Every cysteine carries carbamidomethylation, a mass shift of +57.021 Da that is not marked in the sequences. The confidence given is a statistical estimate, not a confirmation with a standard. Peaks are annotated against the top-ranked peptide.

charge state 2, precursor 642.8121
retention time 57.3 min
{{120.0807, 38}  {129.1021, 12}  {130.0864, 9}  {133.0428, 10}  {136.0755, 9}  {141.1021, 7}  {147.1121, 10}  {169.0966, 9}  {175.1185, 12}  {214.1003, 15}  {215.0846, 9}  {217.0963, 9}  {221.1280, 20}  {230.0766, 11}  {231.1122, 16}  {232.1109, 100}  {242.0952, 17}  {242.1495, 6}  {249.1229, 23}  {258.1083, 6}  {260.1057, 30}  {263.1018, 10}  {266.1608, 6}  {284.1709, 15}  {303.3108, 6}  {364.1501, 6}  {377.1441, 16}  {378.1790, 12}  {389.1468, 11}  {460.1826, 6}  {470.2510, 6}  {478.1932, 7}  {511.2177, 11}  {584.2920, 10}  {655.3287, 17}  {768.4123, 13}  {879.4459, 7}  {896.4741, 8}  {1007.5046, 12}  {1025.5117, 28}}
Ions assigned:
y1+ +K: 147.1121
y2+ +H: 284.1709
y3+ +W: 470.2510
y4+ +N: 584.2920
y5+ +A: 655.3287
y6+ +L: 768.4123
y7+ +Q: 896.4741
y8+ +E: 1025.5117
b2+ +CV: 260.1057
b3+ +E: 389.1468
y1-H2O+: 129.1021
y1-NH3+: 130.0864
y2-H2O+: 266.1608
y7-NH3+: 879.4459
y8-H2O+: 1007.5046
b2-H2O+: 242.0952
a1+: 133.0428
a2+: 232.1109
QL internal: 242.1495
EQ internal: 258.1083
Suggested sequence: CVEQLANWHK, probability 0.99
Mods: only the fixed ones | Chemical formula: C56H85N17O16S | Calculated monoisotopic mass: 1283.6081 Da | Error: +1.2 ppm | Explained intensity: 57% | Bond coverage: 8 of 9 | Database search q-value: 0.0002

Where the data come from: enzyme=trypsin. Instrument | Q Exactive HF.